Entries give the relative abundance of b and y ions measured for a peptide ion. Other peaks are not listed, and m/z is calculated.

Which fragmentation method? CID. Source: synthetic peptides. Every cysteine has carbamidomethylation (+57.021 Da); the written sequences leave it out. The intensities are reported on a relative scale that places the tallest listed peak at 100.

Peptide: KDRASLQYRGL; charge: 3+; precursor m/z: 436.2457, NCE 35
132.102	1	y1
173.116	1	y3(2+)
189.123	1	y2
200.619	1	b3(2+)
244.129	2	b2
254.648	3	y4(2+)
279.653	1	b5(2+)
318.677	17	y5(2+)
336.195	26	b6(2+)
345.224	9	y3
375.219	5	y6(2+)
400.225	8	b7(2+)
400.230	8	b3
454.253	2	y8(2+)
471.267	1	b4
481.756	1	b8(2+)
508.288	79	y4
532.304	20	y9(2+)
558.299	1	b5
559.807	1	b9(2+)
589.817	100	y10(2+)
636.346	47	y5
671.383	8	b6
749.430	3	y6
799.442	1	b7
836.462	1	y7
907.500	1	y8
962.505	1	b8

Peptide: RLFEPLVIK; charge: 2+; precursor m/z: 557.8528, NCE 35
260.197	24	y2
270.192	1	b2
273.655	1	b4(2+)
285.205	1	y5(2+)
322.182	5	b5(2+)
349.726	1	y6(2+)
359.265	6	y3
378.724	2	b6(2+)
417.261	3	b3
423.260	2	y7(2+)
428.258	5	b7(2+)
472.349	1	y4
479.802	1	y8(2+)
484.800	2	b8(2+)
546.303	26	b4
569.402	23	y5
643.356	5	b5
698.445	1	y6
756.440	46	b6
845.513	2	y7
855.509	100	b7
958.597	4	y8
968.593	46	b8

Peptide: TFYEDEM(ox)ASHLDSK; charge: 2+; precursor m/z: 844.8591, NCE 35
249.123	4	b2
349.172	16	y3
379.196	1	y7(2+)
412.187	8	b3
452.713	1	y8(2+)
462.256	17	y4
517.235	2	y9(2+)
541.229	5	b4
574.748	4	y10(2+)
599.315	33	y5
614.235	1	b10(2+)
639.269	8	y11(2+)
656.256	10	b5
670.777	2	b11(2+)
686.347	34	y6
720.801	100	y12(2+)
728.290	2	b12(2+)
757.384	30	y7
771.806	1	b13(2+)
785.299	6	b6
794.335	12	y13(2+)
904.419	21	y8
932.334	3	b7
1003.371	6	b8
1033.462	28	y9
1090.403	4	b9
1148.489	42	y10
1227.462	15	b10
1277.531	25	y11
1340.546	23	b11
1440.595	21	y12
1455.573	63	b12
1542.605	6	b13
1587.663	1	y13

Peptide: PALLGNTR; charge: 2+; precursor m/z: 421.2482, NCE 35
169.097	46	b2
175.119	1	y1
276.167	2	y2
280.661	1	y5(2+)
282.181	53	b3
337.203	3	y6(2+)
372.722	1	y7(2+)
390.210	6	y3
395.265	32	b4
447.231	100	y4
452.287	2	b5
560.315	75	y5
566.330	1	b6
667.377	1	b7
673.399	94	y6
744.436	21	y7

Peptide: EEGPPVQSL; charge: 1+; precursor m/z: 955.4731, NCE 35
347.193	4	y3
413.167	1	b4
446.261	4	y4
510.219	1	b5
543.314	9	y5
609.288	37	b6
640.366	90	y6
697.388	100	y7
737.346	81	b7
824.378	35	b8
826.430	2	y8

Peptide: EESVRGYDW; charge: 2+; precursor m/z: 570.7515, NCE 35
205.097	48	y1
259.092	6	b2
301.151	1	b5(2+)
320.124	100	y2
346.124	1	b3
398.193	1	y6(2+)
411.193	1	b7(2+)
441.709	16	y7(2+)
445.193	1	b4
468.707	5	b8(2+)
483.187	5	y3
506.230	2	y8(2+)
540.209	24	y4
601.294	8	b5
658.315	1	b6
696.310	41	y5
795.378	8	y6
821.379	18	b7
882.410	25	y7
936.406	31	b8
1011.453	1	y8

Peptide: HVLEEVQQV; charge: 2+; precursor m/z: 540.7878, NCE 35
237.135	1	b2
240.134	5	b4(2+)
246.145	17	y2
304.656	1	b5(2+)
350.219	3	b3
354.190	27	b6(2+)
374.203	12	y3
418.219	33	b7(2+)
473.272	13	y4
479.261	10	b4
482.248	100	b8(2+)
602.314	6	y5
608.304	15	b5
707.372	44	b6
731.357	1	y6
835.431	53	b7
844.441	1	y7
943.509	1	y8
963.489	7	b8

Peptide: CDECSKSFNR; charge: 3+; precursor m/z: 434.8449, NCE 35
175.119	4	y1
218.619	3	y3(2+)
262.135	9	y4(2+)
276.065	15	b2
289.162	18	y2
326.182	9	y5(2+)
369.698	26	y6(2+)
390.636	3	b6(2+)
405.107	19	b3
436.230	1	y3
449.714	56	y7(2+)
514.235	100	y8(2+)
523.262	57	y4
564.708	7	b9(2+)
565.138	7	b4
571.748	88	y9(2+)
651.357	3	y5
652.170	4	b5
738.389	1	y6
780.265	2	b6
867.297	1	b7
898.420	1	y7
1014.366	1	b8
1027.463	1	y8

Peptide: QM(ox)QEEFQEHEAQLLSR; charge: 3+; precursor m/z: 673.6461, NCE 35
262.151	7	y2
276.101	8	b2
308.692	1	y5(2+)
344.211	1	y6(2+)
375.235	12	y3
404.160	1	b3
477.262	34	y8(2+)
488.319	17	y4
533.202	17	b4
602.240	4	b9(2+)
605.812	21	y10(2+)
616.378	22	y5
662.245	87	b5
666.762	1	b10(2+)
679.347	51	y11(2+)
687.415	39	y6
702.280	2	b11(2+)
743.868	100	y12(2+)
766.310	1	b12(2+)
808.389	35	y13(2+)
809.313	41	b6
816.457	33	y7
822.852	2	b13(2+)
872.418	61	y14(2+)
879.394	2	b14(2+)
922.910	1	b15(2+)
937.372	1	b7
945.936	1	y15(2+)
953.516	15	y8
1066.415	1	b8
1082.559	8	y9
1203.474	1	b9
1210.617	1	y10
1357.686	1	y11
1403.553	1	b11

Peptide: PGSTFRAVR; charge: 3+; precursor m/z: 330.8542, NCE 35
155.081	3	b2
173.116	2	y3(2+)
175.119	45	y1
242.114	7	b3
251.166	4	y4(2+)
274.187	6	y2
324.701	30	y5(2+)
343.161	1	b4
345.224	17	y3
375.224	47	y6(2+)
408.722	7	b8(2+)
418.741	23	y7(2+)
447.251	100	y8(2+)
490.230	1	b5
501.326	1	y4
646.331	1	b6
648.394	1	y5
717.368	1	b7
749.442	1	y6
836.474	1	y7

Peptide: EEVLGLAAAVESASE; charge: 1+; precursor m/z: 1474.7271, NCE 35
471.245	1	b4
522.204	1	y5
528.266	1	b5
621.273	3	y6
641.350	4	b6
692.310	4	y7
712.388	14	b7
763.347	7	y8
783.425	31	b8
834.384	9	y9
854.462	71	b9
947.468	2	y10
953.530	100	b10
1004.490	11	y11
1082.573	83	b11
1117.573	10	y12
1169.605	44	b12
1216.642	3	y13
1240.642	56	b13
1327.674	73	b14
1345.685	7	y14

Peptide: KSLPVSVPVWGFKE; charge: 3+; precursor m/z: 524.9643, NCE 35
148.060	1	y1
165.113	1	b3(2+)
212.116	1	y3(2+)
213.639	1	b4(2+)
216.134	1	b2
263.173	1	b5(2+)
276.155	7	y2
306.689	2	b6(2+)
329.218	3	b3
333.666	21	y5(2+)
356.224	12	b7(2+)
383.200	4	y6(2+)
423.224	11	y3
426.271	3	b4
454.284	22	b9(2+)
480.245	31	y4
481.261	15	y8(2+)
525.340	1	b5
547.324	15	b10(2+)
574.311	1	y10(2+)
575.835	7	b11(2+)
612.372	20	b6
622.837	2	y11(2+)
649.369	14	b12(2+)
666.325	37	y5
679.379	1	y12(2+)
711.440	100	b7
713.416	79	b13(2+)
722.895	2	y13(2+)
765.393	10	y6
808.493	1	b8
862.446	61	y7
907.561	15	b9
961.514	1	y8
1048.546	1	y9
1093.641	1	b10
1147.615	1	y10
1150.662	1	b11
1244.667	1	y11
1297.730	3	b12

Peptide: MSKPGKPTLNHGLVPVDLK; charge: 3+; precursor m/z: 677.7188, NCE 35
219.080	6	b2
251.128	1	b5(2+)
260.197	76	y2
286.176	2	y5(2+)
315.176	1	b6(2+)
335.710	1	y6(2+)
347.175	15	b3
375.224	8	y3
392.252	1	y7(2+)
414.226	2	b8(2+)
444.228	4	b4
474.292	3	y4
489.293	27	y9(2+)
501.249	2	b5
546.314	8	y10(2+)
571.345	67	y5
596.319	45	b11(2+)
602.856	5	y11(2+)
624.830	20	b12(2+)
629.344	15	b6
653.380	7	y12(2+)
670.413	27	y6
681.372	4	b13(2+)
726.397	2	b7
730.906	100	b14(2+)
779.432	7	b15(2+)
783.497	26	y7
794.464	17	y15(2+)
827.444	4	b8
828.966	11	b16(2+)
840.519	64	y8
940.528	7	b9
943.022	60	b18(2+)
950.554	27	y18(2+)
977.578	10	y9
1054.571	13	b10
1091.621	5	y10
1204.705	1	y11
1248.652	1	b12
1305.753	1	y12
1361.736	1	b13
1402.805	6	y13
1460.804	4	b14
1587.922	1	y15